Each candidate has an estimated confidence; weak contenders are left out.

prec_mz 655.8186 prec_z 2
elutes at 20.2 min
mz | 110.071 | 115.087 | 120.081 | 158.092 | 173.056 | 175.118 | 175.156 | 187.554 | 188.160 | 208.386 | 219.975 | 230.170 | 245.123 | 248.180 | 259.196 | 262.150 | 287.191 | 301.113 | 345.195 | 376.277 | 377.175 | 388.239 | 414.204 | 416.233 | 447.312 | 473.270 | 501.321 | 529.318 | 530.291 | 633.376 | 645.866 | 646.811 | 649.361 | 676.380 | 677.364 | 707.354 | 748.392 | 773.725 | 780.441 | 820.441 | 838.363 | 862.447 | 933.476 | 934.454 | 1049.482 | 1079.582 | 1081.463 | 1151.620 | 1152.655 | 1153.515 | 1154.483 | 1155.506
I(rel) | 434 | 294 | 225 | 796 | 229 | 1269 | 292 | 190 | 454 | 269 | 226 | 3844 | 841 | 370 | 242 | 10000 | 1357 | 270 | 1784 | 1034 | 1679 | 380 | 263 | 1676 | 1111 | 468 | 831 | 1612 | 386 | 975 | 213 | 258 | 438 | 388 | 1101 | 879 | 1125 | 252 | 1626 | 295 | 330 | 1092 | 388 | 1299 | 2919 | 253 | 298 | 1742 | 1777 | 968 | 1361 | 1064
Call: [TMT6plex]-GWGFAADDSR
Confidence: 99%
PTMs: a TMT 6/10/11-plex tag on the N-terminus; Theoretical neutral mass: 1309.6254 Da; Precursor error: -2.1 ppm; Matched intensity: 53%; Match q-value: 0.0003; Residues the ladder does not order: A6-D7
Interpreted peaks:
- 262.150: y2
- 230.170: whole tag
- 1049.482: b8
- 377.175: y3
- 287.191: b1
- 934.454: b7
- 175.118: y1
- 748.392: b5
- 677.364: b4
- 245.123: y2-NH3
- 158.092: y1-NH3
- 473.270: b2
- 649.361: a4
- 530.291: b3
- 838.363: y8
- 646.811: precursor-H2O^2+
- 259.196: a1
- 120.081: imm(F)

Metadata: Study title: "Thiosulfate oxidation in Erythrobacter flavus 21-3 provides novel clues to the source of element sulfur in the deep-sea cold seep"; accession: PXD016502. The sample derives from Qipengyuania flava. Sample details: strain: 21-3; genome: CP032228; material: cells; genotype: wild type; medium: 2216E marine broth in artificial seawater. The proteins had been digested by trypsin. Data were collected with HCD fragmentation on Q Exactive Plus.